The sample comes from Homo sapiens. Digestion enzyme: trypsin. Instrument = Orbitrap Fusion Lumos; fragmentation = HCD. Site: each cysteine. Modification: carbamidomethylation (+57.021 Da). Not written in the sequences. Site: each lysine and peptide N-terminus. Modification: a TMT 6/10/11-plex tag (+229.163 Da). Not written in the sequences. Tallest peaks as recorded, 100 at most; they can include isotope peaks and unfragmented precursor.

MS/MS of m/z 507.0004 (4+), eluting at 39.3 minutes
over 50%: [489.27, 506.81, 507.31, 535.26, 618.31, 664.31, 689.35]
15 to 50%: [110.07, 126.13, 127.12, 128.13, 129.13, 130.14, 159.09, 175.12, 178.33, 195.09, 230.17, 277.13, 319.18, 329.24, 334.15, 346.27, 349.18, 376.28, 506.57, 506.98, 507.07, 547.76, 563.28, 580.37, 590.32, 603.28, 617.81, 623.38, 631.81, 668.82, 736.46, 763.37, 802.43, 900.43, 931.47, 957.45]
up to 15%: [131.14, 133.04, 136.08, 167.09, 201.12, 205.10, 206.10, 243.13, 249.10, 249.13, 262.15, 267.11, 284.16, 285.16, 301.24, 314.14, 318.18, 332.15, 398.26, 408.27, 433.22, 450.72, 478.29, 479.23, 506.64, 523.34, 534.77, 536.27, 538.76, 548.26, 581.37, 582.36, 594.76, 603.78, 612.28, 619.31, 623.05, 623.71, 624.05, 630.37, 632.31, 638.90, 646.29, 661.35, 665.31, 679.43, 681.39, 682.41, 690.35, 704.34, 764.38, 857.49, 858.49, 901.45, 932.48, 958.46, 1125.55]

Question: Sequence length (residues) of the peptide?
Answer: 15 residues.

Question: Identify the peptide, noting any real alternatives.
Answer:
- VCEALEHGHVEWSSR (confidence 0.99)

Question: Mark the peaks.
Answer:
175.12	y1
262.15	y2
349.18	y3
535.26	y4
664.31	y5
763.37	y6
900.43	y7
450.72	y7 2+
957.45	y8
479.23	y8 2+
547.76	y9 2+
612.28	y10 2+
668.82	y11 2+
704.34	y12 2+
329.24	b1
489.27	b2
618.31	b3
689.35	b4
802.43	b5
931.47	b6
534.77	b7 2+
1125.55	b8
563.28	b8 2+
631.81	b9 2+
332.15	y3-NH3
646.29	y5-H2O
538.76	y9-H2O 2+
603.28	y10-H2O 2+
301.24	a1
590.32	a3
661.35	a4
167.09	int(HG-CO)
195.09	int(HG)
243.13	int(LE)
249.10	int(EH-H2O)
267.11	int(EH)
110.07	Imm-H
133.04	Imm-C(cam)
159.09	Imm-W
230.17	tag ion
126.13	reporter ion
127.12	reporter ion
128.13	reporter ion
129.13	reporter ion
130.14	reporter ion
131.14	reporter ion
536.27	y4 M+1
548.26	y9 2+ M+1
603.78	y10-H2O 2+ M+1
619.31	b3 M+1
632.31	b9 2+ M+1
665.31	y5 M+1
690.35	b4 M+1
764.38	y6 M+1
932.48	b6 M+1
958.46	y8 M+1

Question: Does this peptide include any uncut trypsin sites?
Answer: There are none.

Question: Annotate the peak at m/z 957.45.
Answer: Ion: y8. m/z: 957.45. Corresponds to the last 8 residues (GHVEWSSR), charge 1+.

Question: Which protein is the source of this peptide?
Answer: Prolyl 3-hydroxylase OGFOD1 (OGFOD1, Q8N543), residues 307 to 321.